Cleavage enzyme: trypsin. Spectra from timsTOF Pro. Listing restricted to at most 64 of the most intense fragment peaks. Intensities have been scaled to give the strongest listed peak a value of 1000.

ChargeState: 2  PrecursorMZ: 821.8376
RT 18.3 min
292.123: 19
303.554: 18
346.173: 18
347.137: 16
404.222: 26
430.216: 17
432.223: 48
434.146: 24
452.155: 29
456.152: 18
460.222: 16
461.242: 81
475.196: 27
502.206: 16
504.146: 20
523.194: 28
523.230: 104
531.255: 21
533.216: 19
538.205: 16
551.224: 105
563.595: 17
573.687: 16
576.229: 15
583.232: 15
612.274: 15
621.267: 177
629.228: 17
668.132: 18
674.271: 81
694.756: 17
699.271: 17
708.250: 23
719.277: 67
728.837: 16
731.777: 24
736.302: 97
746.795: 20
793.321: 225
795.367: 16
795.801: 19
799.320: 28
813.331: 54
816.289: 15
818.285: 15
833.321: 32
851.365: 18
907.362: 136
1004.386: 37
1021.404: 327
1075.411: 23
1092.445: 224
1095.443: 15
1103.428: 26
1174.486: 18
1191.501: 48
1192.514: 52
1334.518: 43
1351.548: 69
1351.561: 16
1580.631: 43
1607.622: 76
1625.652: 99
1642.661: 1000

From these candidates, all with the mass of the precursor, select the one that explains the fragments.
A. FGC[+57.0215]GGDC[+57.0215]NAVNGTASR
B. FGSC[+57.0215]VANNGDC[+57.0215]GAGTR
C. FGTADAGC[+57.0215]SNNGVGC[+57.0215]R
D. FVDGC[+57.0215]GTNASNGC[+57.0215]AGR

The answer is B. Matched b and y ions per candidate: 0 for A, 12 for B, 1 for C and 0 for D.

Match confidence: very high
Identified fragments: 404.22 = y4, 461.24 = y5, 621.27 = y6, 793.32 = y8, 1021.40 = y10, 1092.45 = y11, 1191.50 = y12, 1351.55 = y13, 292.12 = b3, 452.16 = b4, 551.22 = b5, 736.30 = b7, 907.36 = b9, 502.21 = y10-H2O++, 1075.41 = y11-NH3, 538.21 = y11-NH3++, 1174.49 = y12-NH3, 1334.52 = y13-NH3, 434.15 = b4-H2O, 533.22 = b5-H2O, 719.28 = b7-NH3, 833.32 = b8-NH3, 1004.39 = b10-H2O, 523.23 = a5, 813.33 = p-NH3++, 1642.66 = p, 347.14 = internal-SC[+57.0215]V, 1192.51 = y12 13C